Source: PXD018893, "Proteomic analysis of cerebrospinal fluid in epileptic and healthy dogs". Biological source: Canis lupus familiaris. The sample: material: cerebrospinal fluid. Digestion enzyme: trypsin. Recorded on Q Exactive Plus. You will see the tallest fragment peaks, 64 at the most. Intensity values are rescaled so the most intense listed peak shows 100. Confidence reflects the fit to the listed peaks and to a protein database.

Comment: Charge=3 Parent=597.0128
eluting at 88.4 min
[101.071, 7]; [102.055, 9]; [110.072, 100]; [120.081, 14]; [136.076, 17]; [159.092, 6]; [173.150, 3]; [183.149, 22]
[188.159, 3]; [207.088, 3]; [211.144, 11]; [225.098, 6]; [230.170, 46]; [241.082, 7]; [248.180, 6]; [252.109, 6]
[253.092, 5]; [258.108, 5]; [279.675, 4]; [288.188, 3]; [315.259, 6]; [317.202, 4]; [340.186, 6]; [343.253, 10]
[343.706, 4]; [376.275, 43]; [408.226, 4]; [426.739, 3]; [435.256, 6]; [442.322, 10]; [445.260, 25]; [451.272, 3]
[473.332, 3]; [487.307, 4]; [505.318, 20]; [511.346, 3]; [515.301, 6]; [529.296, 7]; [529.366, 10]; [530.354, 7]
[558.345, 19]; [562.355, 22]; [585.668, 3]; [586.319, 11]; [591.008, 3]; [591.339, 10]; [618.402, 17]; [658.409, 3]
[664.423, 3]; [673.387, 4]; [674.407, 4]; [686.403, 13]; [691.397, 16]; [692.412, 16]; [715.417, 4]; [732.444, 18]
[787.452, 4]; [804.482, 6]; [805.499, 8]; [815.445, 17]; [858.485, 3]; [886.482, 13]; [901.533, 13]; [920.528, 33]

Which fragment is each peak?
102.055: E immonium, 110.072: H immonium, 136.076: Y immonium, 225.098: int. DH-CO, 230.170: cleaved tag, 252.109: int. HN, 253.092: int. DH, 315.259: a1, 343.253: b1, 376.275: y1, 426.739: y5-NH3(2+), 435.256: y5(2+), 442.322: b2, 487.307: y2-H2O, 505.318: y2, 511.346: b3-H2O, 529.296: b7(2+), 586.319: b8(2+), 591.008: prec-H2O(3+), 591.339: prec-NH3(3+), 618.402: y3, 664.423: a4, 674.407: b4-H2O, 692.412: b4, 715.417: y4-NH3, 732.444: y4, 805.499: b5, 920.528: b6

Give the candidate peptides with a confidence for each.
  [+229.1629]-LVSYLDHNLEK[+229.1629] 0.99